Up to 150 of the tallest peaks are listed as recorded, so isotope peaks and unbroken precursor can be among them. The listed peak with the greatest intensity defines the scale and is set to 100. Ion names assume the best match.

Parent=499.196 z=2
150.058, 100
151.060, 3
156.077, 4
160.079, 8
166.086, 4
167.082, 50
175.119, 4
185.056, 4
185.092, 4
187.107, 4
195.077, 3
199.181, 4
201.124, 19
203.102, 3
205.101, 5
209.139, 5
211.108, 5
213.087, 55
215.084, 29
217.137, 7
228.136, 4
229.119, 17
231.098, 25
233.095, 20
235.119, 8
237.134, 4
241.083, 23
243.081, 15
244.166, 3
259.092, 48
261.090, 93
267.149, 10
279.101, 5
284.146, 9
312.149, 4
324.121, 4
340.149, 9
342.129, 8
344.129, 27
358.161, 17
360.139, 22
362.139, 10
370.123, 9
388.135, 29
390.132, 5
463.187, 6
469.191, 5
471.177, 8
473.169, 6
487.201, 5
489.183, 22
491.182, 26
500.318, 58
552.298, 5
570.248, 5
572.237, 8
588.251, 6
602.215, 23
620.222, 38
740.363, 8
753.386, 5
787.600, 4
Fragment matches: y1 +M 150.058; y2 +E 279.101; b2 +MT 233.095; b3 +E 362.139; b4 +E 491.182; b5 +E 620.222; y2-H2O 261.090; b2-H2O 215.084; b3-H2O 344.129; b4-H2O 473.169; b5-H2O 602.215; a2 205.101; a4 463.187; int(EV-CO) 201.124; int(TE-CO) 203.102; int(EV-H2O) 211.108; int(TE-H2O) 213.087; int(EV) 229.119; int(TE) 231.098; int(EE-H2O) 241.083; int(EE) 259.092; int(EEV-H2O) 340.149; int(TEE-H2O) 342.129; int(EEV) 358.161; int(TEE) 360.139; int(EEE-H2O) 370.123; int(EEE) 388.135; int(EEEV) 487.201; int(TEEE) 489.183; y1 isotope 151.060
Best match: MTEEEVEM [0.99]
Molecular formula: C39H64N8O18S2
Cleavages seen: 6 of 7
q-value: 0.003
Protein's organism: Homo sapiens
Neutral mass: 996.377 Da

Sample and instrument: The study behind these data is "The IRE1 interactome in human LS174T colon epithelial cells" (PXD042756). The sample was taken from Homo sapiens. The sample: strain: LS174T; material: colon epithelial cell line. Digestion protease: trypsin. The mass spectrometer used for acquisition was Q Exactive. Fragments with a clear isotope pattern were recalculated as singly charged ions.